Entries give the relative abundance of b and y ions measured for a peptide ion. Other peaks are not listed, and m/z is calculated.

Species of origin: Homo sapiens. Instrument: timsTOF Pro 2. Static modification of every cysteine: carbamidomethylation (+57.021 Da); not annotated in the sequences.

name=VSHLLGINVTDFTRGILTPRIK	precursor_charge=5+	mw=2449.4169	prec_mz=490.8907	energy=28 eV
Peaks
324.167 | 0.279 b3; 417.745 | 0.284 b8^2+; 437.251 | 0.169 b4; 467.279 | 0.331 b9^2+; 513.351 | 0.323 y4; 550.335 | 0.120 b5; 575.317 | 0.082 b11^2+; 577.872 | 0.429 y10^2+
607.356 | 0.683 b6; 614.398 | 0.432 y5; 651.406 | 1.000 y11^2+; 708.920 | 0.445 y12^2+; 720.440 | 0.131 b7; 727.482 | 0.202 y6; 759.444 | 0.314 y13^2+; 834.483 | 0.169 b8
897.588 | 0.178 y8
END

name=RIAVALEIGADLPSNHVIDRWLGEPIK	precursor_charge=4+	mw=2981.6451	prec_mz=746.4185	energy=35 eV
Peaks
440.298 | 0.632 b4; 462.287 | 0.604 b9^2+; 511.335 | 1.000 b5; 543.314 | 0.691 y5; 555.319 | 0.632 b11^2+; 624.419 | 0.646 b6; 753.462 | 0.800 b7; 788.933 | 0.277 y13^2+
832.449 | 0.582 y14^2+; 866.546 | 0.427 b8; 880.976 | 0.582 y15^2+; 923.567 | 0.041 b9; 937.518 | 0.377 y16^2+; 994.604 | 0.377 b10; 995.031 | 0.359 y17^2+; 998.578 | 0.282 y8
1030.550 | 0.591 y18^2+; 1059.061 | 0.277 y19^2+; 1109.631 | 0.236 b11; 1115.603 | 0.563 y20^2+; 1222.715 | 0.282 b12; 1325.758 | 0.309 y11; 1462.817 | 0.191 y12
END

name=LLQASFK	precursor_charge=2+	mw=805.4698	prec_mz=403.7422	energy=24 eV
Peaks
294.181 | 0.324 y2; 381.213 | 0.378 y3; 426.271 | 0.247 b4; 452.250 | 0.449 y4; 580.309 | 0.909 y5; 693.393 | 1.000 y6
END

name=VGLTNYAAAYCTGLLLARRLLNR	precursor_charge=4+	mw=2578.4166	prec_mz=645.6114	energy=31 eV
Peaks
270.181 | 1.000 b3; 371.229 | 0.609 b4; 485.272 | 0.717 b5; 515.330 | 0.507 y4; 647.925 | 0.674 y11^2+; 648.335 | 0.406 b6; 698.449 | 0.862 y12^2+; 719.372 | 0.362 b7
778.464 | 0.797 y13^2+; 790.409 | 0.370 b8; 859.996 | 0.406 y14^2+; 861.446 | 0.753 b9; 895.515 | 0.920 y15^2+; 931.033 | 0.478 y16^2+; 966.552 | 0.833 y17^2+; 1048.083 | 0.906 y18^2+
END

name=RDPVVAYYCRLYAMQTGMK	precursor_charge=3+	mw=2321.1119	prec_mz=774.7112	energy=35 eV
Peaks
564.281 | 0.765 y5; 638.362 | 0.846 b6; 697.356 | 1.000 b11^2+; 761.354 | 0.436 y12^2+; 766.359 | 0.685 y7; 814.406 | 0.591 b13^2+; 878.404 | 0.443 y14^2+; 929.422 | 0.141 y8
943.956 | 0.483 b15^2+; 977.473 | 0.711 y16^2+; 994.479 | 0.490 b16^2+; 1022.990 | 0.745 b17^2+; 1025.999 | 0.309 y17^2+; 1083.513 | 0.067 y18^2+; 1088.510 | 0.490 b18^2+
END

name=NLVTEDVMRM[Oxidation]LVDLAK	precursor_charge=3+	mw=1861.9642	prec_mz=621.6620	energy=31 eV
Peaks
327.203 | 0.428 b3; 428.250 | 0.234 b4; 545.329 | 0.301 y5; 596.333 | 0.451 y10^2+; 653.846 | 0.568 y11^2+; 658.413 | 0.261 y6; 718.368 | 0.475 y12^2+; 768.892 | 1.000 y13^2+
771.388 | 0.244 b7; 818.426 | 0.953 y14^2+; 874.968 | 0.672 y15^2+; 1092.590 | 0.184 y9; 1205.565 | 0.177 b10; 1306.686 | 0.217 y11
END

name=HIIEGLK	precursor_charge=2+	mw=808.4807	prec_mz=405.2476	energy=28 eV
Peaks
251.150 | 0.465 b2; 260.197 | 0.447 y2; 317.218 | 0.403 y3; 364.234 | 0.412 b3; 446.261 | 0.389 y4; 493.277 | 0.310 b4; 550.298 | 0.403 b5; 559.345 | 0.774 y5
672.429 | 1.000 y6
END

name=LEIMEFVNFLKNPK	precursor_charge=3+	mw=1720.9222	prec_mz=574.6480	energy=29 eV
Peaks
243.134 | 0.341 b2; 244.166 | 0.266 y2; 356.218 | 0.349 b3; 358.208 | 0.329 y3; 486.303 | 0.345 y4; 553.821 | 0.623 y9^2+; 599.388 | 0.322 y5; 618.343 | 0.651 y10^2+
683.863 | 0.433 y11^2+; 740.405 | 1.000 y12^2+; 746.456 | 0.266 y6; 763.370 | 0.333 b6; 804.926 | 0.310 y13^2+; 860.499 | 0.643 y7; 959.567 | 0.294 y8; 1235.678 | 0.036 y10
1366.719 | 0.222 y11
END

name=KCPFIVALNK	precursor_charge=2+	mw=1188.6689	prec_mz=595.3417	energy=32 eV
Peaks
261.156 | 0.926 y2; 289.133 | 0.693 b2; 445.277 | 0.519 y4; 533.254 | 0.519 b4; 544.345 | 0.677 y5; 646.338 | 0.450 b5; 657.429 | 0.175 y6; 745.407 | 0.397 b6
804.498 | 0.286 y7; 816.444 | 0.519 b7; 901.551 | 1.000 y8; 929.528 | 0.402 b8; 1061.581 | 0.386 y9
END

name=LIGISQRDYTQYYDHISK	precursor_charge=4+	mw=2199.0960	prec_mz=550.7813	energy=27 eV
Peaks
284.197 | 0.531 b3; 300.161 | 0.614 y5^2+; 463.224 | 0.314 y7^2+; 484.288 | 0.401 y4; 577.777 | 0.686 y9^2+; 599.315 | 0.362 y5; 659.309 | 0.662 y10^2+; 762.378 | 0.589 y6
858.915 | 0.614 b14^2+; 883.500 | 0.377 b8; 902.418 | 1.000 y14^2+; 925.441 | 0.271 y7; 927.444 | 0.526 b15^2+; 958.961 | 0.614 y15^2+; 987.471 | 0.512 y16^2+; 1053.500 | 0.401 y8
END

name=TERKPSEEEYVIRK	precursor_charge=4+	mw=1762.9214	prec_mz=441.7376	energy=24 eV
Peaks
258.187 | 0.507 y4^2+; 303.214 | 0.606 y2; 339.719 | 0.720 y5^2+; 387.199 | 0.427 b3; 416.298 | 1.000 y3; 468.761 | 0.474 y7^2+; 479.235 | 0.763 b8^2+; 515.294 | 0.393 b4
515.366 | 0.734 y4; 533.282 | 0.507 y8^2+; 543.757 | 0.531 b9^2+; 625.288 | 0.711 b10^2+; 625.325 | 0.422 y10^2+; 674.823 | 0.678 b11^2+; 678.430 | 0.412 y5; 807.472 | 0.531 y6
828.421 | 0.507 b7; 936.515 | 0.043 y7; 957.464 | 0.213 b8; 1065.557 | 0.422 y8; 1152.589 | 0.275 y9
END

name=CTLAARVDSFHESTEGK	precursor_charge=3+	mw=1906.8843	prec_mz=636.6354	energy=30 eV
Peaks
204.134 | 0.764 y2; 375.170 | 0.618 b3; 394.183 | 1.000 y7^2+; 511.233 | 0.879 y9^2+; 521.257 | 0.382 y5; 629.804 | 0.478 b11^2+; 650.299 | 0.879 y6; 737.841 | 0.134 b13^2+
767.368 | 0.427 y14^2+; 787.358 | 0.490 y7; 788.365 | 0.624 b14^2+; 823.910 | 0.962 y15^2+; 852.886 | 0.471 b15^2+; 874.434 | 0.478 y16^2+; 881.397 | 0.369 b16^2+; 974.472 | 0.312 b9
1121.541 | 0.166 b10
END

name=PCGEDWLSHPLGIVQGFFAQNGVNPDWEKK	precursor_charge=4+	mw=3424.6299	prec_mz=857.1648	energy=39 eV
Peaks
258.091 | 0.607 b2; 275.208 | 0.519 y2; 315.112 | 0.481 b3; 444.155 | 1.000 b4; 590.330 | 0.696 y4; 657.826 | 0.570 y11^2+; 675.301 | 0.583 b12^2+; 705.357 | 0.127 y5
731.843 | 0.601 b13^2+; 766.878 | 0.677 y13^2+; 781.377 | 0.677 b14^2+; 802.409 | 0.462 y6; 845.406 | 0.544 b15^2+; 868.923 | 0.715 y15^2+; 873.917 | 0.513 b16^2+; 916.452 | 0.247 y7
945.377 | 0.557 b8; 947.451 | 0.443 b17^2+; 982.487 | 0.475 y17^2+; 1015.521 | 0.861 y8; 1020.985 | 0.899 b18^2+; 1039.029 | 0.652 y18^2+; 1056.504 | 0.823 b19^2+; 1072.542 | 0.316 y9
1082.436 | 0.500 b9; 1186.585 | 0.133 y10; 1255.600 | 0.456 b23^2+; 1385.681 | 0.146 y12
END

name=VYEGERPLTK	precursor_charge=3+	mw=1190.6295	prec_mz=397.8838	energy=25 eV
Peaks
248.160 | 0.120 y2; 263.139 | 0.186 b2; 361.245 | 0.081 y3; 400.735 | 0.218 y7^2+; 416.203 | 0.221 b7^2+; 458.297 | 0.242 y4; 465.256 | 0.697 y8^2+; 546.788 | 1.000 y9^2+
578.246 | 0.095 b5; 614.398 | 0.103 y5; 743.441 | 0.250 y6; 800.462 | 0.979 y7; 929.505 | 0.390 y8
END